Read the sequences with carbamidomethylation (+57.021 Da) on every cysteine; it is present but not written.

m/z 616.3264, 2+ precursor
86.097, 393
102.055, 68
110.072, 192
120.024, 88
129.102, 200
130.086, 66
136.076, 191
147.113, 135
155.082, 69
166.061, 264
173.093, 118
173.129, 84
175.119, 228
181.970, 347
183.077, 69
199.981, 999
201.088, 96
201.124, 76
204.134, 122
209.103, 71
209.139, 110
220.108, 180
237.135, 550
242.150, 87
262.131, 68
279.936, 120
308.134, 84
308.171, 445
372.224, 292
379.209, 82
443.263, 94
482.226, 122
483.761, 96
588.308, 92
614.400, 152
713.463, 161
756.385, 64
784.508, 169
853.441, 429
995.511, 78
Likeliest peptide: VHAAPPSEAPAGK
Confidence: confident, 99%
PTMs: none; Elemental formula: C54H86N16O17; Mass error: +2.1 ppm; Bonds covered: 8 of 12; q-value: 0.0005; Protein: 14 kDa phosphohistidine phosphatase (PHPT1, A0ABI8AJE9); Residues: 27-39; Stretches of unproven order: V1-H2, P6-E8, P10-A11
Labelled peaks: 147.113: y1 | 204.134: y2 | 372.224: y4 | 443.263: y5 | 756.385: y8 | 853.441: y9 | 995.511: y11 | 237.135: b2 | 308.171: b3 | 379.209: b4 | 129.102: y1-H2O | 130.086: y1-NH3 | 209.139: a2 | 482.226: int. PPSEA | 102.055: E immonium | 110.072: H immonium

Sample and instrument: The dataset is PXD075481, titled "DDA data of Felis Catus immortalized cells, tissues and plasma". Sample origin: Felis catus. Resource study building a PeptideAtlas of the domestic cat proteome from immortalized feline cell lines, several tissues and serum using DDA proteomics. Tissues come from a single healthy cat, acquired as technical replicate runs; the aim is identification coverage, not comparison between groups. Recorded for this sample: material: brain tissue; health: healthy. The enzyme used for digestion was trypsin. Setup: Q Exactive HF, HCD.